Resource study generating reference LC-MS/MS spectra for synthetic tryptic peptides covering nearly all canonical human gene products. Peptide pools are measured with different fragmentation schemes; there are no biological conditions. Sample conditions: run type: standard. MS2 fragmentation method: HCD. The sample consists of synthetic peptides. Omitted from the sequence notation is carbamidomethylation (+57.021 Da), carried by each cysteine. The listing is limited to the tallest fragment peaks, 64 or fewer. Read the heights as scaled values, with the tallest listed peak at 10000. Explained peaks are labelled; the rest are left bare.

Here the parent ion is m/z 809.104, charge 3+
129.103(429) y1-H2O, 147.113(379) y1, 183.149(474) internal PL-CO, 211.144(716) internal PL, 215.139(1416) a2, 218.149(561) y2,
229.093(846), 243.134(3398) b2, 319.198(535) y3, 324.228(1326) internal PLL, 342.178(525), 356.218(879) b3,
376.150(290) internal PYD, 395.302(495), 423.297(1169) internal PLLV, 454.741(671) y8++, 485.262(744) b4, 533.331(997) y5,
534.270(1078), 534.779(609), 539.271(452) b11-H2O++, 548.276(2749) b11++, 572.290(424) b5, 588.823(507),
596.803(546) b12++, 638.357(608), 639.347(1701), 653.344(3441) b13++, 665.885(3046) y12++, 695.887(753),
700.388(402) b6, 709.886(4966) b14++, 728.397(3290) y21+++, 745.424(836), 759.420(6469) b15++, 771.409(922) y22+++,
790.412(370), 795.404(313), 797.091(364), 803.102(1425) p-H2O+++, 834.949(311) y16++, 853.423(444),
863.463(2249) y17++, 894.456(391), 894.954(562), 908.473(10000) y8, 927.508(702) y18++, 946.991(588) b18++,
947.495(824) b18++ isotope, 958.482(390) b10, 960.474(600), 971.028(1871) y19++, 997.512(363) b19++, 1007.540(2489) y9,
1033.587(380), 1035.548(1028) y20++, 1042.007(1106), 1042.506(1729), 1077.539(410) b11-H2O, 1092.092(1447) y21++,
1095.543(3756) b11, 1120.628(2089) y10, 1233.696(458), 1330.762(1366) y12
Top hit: LELESKGGGSHPLLVPYDTLTAK (firm)
Mods: none; Molecular formula: C109H177N27O35; Calculated mass: 2424.2900 Da; Share of listed intensity explained: 83%; Bonds covered: 18 of 22; Observed mass: 2424.290 Da; Order not shown by the fragments: G8-S10, P16-D18